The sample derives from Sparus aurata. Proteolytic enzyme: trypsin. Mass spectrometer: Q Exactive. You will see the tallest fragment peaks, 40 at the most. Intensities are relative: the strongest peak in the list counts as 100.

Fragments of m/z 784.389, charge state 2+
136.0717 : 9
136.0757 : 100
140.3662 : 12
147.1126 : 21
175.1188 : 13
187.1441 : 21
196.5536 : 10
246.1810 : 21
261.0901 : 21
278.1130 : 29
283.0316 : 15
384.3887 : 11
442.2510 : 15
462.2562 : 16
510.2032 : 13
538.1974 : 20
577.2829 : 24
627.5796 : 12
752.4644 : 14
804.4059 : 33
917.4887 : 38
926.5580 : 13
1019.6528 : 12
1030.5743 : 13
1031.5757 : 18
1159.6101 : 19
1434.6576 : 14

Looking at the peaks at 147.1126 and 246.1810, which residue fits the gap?
Gap: 99.0684 | Match: valine (V) | Residue mass: 99.0684

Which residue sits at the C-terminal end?
Lysine, K.

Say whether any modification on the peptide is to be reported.
No.

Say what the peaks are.
y1 at 147.11, y2 at 246.18, y4 at 462.26, y5 at 577.28, y7 at 804.41, y8 at 917.49, y9 at 1030.57, y10 at 1159.61, b3 at 278.11, b5 at 538.20, a5 at 510.20, internal ME at 261.09, imm Y at 136.08

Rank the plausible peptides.
GGYMEIINLDSEVK
Posterior probability: 0.99

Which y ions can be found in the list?
y1, y2, y4, y5, y7, y8, y9 and y10.

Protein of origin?
alanine transaminase (Q6K0C2), residues 382 to 395; the same sequence is also encoded elsewhere (other genes: 1).

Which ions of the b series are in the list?
b3 and b5.